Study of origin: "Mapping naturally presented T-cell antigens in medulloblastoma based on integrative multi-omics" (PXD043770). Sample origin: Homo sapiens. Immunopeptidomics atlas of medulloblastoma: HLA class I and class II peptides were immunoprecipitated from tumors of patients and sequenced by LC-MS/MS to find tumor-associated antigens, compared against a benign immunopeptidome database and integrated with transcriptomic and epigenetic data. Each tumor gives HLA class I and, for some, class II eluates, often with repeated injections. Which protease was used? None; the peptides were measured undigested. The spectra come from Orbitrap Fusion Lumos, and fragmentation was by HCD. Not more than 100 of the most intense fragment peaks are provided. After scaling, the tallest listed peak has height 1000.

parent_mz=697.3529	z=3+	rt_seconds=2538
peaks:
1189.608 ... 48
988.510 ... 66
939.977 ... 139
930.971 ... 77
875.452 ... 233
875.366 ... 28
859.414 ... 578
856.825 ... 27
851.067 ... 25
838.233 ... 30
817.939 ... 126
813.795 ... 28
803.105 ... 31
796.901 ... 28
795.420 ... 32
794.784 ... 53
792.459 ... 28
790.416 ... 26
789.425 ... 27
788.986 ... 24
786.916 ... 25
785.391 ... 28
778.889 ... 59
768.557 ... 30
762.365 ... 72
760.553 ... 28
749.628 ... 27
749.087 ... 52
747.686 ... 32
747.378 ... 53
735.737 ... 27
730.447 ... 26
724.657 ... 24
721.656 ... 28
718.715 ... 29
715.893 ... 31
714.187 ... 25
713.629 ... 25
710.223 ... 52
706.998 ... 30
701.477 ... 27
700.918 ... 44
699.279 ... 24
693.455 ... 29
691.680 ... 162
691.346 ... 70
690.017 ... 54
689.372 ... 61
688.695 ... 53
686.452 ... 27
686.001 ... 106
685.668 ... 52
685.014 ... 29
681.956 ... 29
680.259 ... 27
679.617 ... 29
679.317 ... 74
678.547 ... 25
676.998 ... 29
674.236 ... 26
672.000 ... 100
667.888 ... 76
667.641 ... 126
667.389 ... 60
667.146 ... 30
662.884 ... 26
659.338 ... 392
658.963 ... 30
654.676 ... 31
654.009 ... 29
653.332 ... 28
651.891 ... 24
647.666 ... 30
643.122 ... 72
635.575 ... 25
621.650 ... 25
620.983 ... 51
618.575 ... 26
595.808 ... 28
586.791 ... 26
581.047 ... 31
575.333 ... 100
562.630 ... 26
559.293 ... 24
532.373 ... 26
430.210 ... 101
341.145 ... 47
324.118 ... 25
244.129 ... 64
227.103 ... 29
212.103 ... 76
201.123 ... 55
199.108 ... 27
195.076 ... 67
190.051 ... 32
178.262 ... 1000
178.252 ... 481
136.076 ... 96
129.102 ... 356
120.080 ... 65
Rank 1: NPEDGFIKTTKPLDREET, probability 99%
Modifications: none; Chemical formula: C90H144N24O33; Mass error: +2.0 ppm; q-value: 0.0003; From protein: Cadherin-11 (CDH11, P55287); Organism: Homo sapiens
Fragment assignments: 120.080 imm. F, 195.076 b(2)-17, 212.103 b(2), 324.118 b(3)-17, 341.145 b(3), 430.210 y(7)^2+, 586.791 y(10)-17^2+, 659.338 y(17)^3+, 691.346 precursor-18^3+, 691.680 precursor-17^3+, 715.893 y(12)^2+, 762.365 y(6), 789.425 y(13)^2+, 817.939 y(14)^2+, 859.414 y(7), 875.452 y(15)^2+, 930.971 y(16)-18^2+, 939.977 y(16)^2+, 1189.608 y(10)